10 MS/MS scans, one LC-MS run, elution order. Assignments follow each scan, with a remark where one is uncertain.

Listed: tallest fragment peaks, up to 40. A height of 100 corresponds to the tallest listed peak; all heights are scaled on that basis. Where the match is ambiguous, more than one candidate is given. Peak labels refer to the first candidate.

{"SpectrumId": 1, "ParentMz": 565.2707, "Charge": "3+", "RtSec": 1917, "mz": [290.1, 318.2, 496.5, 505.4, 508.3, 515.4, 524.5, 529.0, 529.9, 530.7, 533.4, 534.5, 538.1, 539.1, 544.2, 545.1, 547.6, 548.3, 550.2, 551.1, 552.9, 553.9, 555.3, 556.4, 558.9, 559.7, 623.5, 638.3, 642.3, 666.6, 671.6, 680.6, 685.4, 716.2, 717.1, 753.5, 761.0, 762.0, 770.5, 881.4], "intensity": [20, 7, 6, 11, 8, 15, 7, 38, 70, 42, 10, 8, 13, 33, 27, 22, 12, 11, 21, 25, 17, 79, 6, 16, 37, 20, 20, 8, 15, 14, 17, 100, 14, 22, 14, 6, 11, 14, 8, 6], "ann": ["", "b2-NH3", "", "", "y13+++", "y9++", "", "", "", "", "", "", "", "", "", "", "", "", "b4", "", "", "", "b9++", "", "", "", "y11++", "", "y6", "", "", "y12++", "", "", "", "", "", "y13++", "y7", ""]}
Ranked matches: {"[+43.0058]-KYNTDC[+57.0215]VQGLTHSK": 0.60, "K[+43.0058]YNTDC[+57.0215]VQGLTHSK": 0.25}
These differ only in where the modification sits.
Protein: Sodium/potassium-transporting ATPase subunit alpha-3 (Atp1a3, Q6PIC6); Neutral mass: 1692.790 Da

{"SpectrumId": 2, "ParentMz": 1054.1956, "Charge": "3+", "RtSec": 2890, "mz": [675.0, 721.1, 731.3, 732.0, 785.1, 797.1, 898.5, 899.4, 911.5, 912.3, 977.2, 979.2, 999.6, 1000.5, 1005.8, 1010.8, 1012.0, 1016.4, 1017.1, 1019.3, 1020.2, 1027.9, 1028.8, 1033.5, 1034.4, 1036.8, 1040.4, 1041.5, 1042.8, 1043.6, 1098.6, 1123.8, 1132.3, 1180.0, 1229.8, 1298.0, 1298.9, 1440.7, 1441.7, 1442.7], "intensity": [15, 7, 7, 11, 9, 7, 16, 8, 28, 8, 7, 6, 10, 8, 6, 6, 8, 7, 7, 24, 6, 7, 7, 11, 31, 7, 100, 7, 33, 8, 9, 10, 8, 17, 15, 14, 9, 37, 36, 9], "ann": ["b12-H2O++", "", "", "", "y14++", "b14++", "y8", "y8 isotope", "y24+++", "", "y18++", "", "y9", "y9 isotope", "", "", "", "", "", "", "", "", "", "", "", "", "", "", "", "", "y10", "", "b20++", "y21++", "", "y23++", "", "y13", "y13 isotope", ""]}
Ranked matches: {"[+43.0058]-ALSDHHVYLEGTLLKPNMVTPGHAC[+57.0215]TQK": 0.30}
Neutral mass: 3159.565 Da

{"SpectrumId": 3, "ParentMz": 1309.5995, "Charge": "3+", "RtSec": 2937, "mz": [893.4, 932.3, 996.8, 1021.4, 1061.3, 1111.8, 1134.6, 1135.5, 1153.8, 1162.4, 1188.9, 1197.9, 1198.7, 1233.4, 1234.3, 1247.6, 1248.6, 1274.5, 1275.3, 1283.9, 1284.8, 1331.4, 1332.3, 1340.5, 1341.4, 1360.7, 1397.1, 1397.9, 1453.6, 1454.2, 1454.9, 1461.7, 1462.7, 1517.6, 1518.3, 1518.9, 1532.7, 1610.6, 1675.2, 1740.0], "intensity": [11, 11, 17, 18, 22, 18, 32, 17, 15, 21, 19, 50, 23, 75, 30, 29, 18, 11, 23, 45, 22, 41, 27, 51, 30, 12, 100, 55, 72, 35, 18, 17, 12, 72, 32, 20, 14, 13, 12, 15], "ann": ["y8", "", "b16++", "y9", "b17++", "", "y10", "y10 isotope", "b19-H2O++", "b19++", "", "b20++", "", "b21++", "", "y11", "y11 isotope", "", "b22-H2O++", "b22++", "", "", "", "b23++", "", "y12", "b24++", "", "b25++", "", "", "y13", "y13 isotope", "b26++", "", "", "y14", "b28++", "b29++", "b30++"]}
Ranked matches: {"RAAC[+57.0215]EQLHQ[+0.9840]QQQQQQEETTAATLLLQGEEEGEED": 0.10, "RAAC[+57.0215]EQLHQQ[+0.9840]QQQQQEETTAATLLLQGEEEGEED": 0.10, "RAAC[+57.0215]EQLHQQQQ[+0.9840]QQQEETTAATLLLQGEEEGEED": 0.10, "RAAC[+57.0215]EQ[+0.9840]LHQQQQQQQEETTAATLLLQGEEEGEED": 0.10}
These differ only in where the modification sits.
Neutral mass: 3925.777 Da

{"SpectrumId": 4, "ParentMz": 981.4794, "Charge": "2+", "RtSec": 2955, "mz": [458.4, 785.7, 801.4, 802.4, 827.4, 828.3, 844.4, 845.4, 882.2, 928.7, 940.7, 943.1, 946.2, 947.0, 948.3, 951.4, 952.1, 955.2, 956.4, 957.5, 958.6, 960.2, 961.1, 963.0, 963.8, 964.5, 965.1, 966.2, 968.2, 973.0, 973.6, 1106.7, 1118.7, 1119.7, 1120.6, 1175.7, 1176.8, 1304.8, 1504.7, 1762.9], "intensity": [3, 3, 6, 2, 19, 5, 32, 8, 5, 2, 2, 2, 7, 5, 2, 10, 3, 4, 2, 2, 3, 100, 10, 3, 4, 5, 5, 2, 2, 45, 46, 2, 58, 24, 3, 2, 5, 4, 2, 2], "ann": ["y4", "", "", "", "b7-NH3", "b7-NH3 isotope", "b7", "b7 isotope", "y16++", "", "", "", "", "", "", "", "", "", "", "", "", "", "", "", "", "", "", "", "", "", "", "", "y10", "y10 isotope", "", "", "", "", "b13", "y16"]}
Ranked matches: {"[+43.0058]-RPSANC[+57.0215]DPYAVTEAIVR": 0.35}
Neutral mass: 1960.944 Da

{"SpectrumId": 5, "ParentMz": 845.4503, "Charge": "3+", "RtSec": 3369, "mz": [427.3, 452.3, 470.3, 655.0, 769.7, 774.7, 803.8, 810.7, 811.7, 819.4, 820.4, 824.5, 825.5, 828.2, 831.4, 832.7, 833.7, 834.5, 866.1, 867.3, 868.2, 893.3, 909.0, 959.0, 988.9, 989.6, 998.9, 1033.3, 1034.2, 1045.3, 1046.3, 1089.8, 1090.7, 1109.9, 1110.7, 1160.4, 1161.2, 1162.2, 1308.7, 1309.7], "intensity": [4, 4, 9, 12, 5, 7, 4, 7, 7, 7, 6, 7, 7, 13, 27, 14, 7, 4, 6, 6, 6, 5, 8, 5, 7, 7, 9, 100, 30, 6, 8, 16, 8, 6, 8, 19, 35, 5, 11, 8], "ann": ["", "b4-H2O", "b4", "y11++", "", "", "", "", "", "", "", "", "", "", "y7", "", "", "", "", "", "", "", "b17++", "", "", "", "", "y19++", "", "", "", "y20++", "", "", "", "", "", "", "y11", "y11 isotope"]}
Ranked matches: {"[+43.0058]-GQKIPIFSAAGLPHNEIAAQIC[+57.0215]R": 0.35}
Neutral mass: 2533.329 Da

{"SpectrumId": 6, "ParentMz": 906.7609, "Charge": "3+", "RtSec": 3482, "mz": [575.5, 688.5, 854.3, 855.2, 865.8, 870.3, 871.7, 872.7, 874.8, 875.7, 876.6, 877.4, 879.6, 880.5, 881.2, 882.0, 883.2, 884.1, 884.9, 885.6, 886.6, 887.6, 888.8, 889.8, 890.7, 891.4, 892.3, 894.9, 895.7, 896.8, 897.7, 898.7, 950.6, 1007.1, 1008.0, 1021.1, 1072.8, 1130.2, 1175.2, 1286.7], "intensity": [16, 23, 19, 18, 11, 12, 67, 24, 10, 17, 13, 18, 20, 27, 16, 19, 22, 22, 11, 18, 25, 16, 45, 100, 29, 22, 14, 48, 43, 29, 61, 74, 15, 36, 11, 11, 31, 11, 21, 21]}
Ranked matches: no confident match
Neutral mass: 2717.261 Da

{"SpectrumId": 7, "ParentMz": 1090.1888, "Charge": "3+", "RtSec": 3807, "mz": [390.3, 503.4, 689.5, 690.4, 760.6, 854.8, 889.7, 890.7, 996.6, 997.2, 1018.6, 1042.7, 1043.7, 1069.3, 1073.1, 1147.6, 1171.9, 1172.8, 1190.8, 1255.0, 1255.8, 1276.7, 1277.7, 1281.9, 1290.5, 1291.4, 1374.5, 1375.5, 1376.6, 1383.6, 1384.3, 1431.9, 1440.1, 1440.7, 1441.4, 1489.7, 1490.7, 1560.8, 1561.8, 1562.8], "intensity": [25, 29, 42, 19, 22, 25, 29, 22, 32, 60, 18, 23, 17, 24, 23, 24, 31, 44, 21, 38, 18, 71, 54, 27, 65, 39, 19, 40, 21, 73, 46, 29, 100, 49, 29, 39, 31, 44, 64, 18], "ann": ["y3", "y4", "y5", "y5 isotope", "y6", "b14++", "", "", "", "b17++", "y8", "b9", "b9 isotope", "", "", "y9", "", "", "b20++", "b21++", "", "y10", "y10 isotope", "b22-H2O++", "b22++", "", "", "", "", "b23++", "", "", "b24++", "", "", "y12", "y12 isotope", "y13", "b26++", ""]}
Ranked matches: {"GQRLEESLEYQQ[+0.9840]FVANVEEEEAWINEK": 0.25, "GQ[+0.9840]RLEESLEYQQFVANVEEEEAWINEK": 0.20, "GQRLEESLEYQ[+0.9840]QFVANVEEEEAWINEK": 0.20, "GQRLEESLEYQQFVANVEEEEAWINEK as its M+1 isotope": 0.05}
Neutral mass: 3267.545 Da

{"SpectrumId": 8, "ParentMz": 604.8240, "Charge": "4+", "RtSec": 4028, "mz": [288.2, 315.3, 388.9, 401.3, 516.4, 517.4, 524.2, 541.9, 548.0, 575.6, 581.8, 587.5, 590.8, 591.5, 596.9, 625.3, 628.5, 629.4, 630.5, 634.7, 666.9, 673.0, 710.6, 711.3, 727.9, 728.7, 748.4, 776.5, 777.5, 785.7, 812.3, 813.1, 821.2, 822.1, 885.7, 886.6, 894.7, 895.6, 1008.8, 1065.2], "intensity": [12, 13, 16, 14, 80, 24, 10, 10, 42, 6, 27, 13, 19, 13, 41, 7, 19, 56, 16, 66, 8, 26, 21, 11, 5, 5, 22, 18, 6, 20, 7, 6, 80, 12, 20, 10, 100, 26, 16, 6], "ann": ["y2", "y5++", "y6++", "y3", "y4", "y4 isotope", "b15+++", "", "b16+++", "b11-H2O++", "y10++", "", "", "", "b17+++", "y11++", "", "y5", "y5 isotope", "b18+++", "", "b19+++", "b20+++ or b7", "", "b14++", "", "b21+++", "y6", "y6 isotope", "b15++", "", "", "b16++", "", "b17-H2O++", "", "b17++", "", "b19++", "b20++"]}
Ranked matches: {"Q[+0.9840]LGPGKKNDEVSSLDAFLDLIR": 0.55, "QLGPGKKN[+0.9840]DEVSSLDAFLDLIR": 0.35}
These differ only in where the modification sits.
Protein: Excitatory amino acid transporter 2 (Slc1a2, P43006); Neutral mass: 2415.267 Da

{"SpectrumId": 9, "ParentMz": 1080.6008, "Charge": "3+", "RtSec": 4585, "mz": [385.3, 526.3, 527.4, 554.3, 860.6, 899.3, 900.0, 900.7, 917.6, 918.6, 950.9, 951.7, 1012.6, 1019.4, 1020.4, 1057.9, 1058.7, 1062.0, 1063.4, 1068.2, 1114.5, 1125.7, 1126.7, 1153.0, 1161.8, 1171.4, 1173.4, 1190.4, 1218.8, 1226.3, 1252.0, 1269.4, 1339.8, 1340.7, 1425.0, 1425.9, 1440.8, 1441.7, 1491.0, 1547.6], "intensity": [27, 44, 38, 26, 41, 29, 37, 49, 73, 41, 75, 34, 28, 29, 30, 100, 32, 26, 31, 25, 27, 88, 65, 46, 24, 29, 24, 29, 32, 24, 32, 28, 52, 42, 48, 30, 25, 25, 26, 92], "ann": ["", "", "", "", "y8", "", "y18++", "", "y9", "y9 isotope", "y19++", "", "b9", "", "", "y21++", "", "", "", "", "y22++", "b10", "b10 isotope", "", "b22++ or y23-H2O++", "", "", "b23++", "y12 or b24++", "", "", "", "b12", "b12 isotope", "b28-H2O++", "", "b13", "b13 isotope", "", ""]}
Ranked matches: {"SENVQDLLLLDVTPLSLGIETAGGVMTVLIK as its M+1 isotope": 0.75}
Neutral mass: 3238.781 Da (M+1 peak)

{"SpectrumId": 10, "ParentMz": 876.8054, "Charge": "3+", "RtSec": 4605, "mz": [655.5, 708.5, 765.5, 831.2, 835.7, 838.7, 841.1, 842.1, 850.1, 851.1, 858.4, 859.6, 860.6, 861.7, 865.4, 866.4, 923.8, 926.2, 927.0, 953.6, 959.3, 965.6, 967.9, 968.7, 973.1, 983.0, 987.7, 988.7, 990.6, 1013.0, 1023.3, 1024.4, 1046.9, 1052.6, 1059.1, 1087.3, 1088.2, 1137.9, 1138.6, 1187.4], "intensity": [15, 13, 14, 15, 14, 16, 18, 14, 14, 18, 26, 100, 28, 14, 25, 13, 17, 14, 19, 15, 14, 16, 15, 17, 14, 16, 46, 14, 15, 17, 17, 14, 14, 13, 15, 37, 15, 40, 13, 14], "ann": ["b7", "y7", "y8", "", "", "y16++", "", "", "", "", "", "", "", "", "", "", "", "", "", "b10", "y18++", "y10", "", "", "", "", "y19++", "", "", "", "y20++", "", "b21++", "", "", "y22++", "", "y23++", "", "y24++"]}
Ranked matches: {"[+43.0058]-VLVTGAAGQIAYSLLYSIGNGSVFGK": 0.35}
Neutral mass: 2627.394 Da

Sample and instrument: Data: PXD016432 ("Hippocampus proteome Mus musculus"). Organism: Mus musculus. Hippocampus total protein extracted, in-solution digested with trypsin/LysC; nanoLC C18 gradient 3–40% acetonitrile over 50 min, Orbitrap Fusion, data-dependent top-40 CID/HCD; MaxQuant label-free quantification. enzyme=trypsin. Fragment spectra were generated by CID and measured on Orbitrap Fusion ETD. MS2 resolution: low (0.5 m/z tolerance).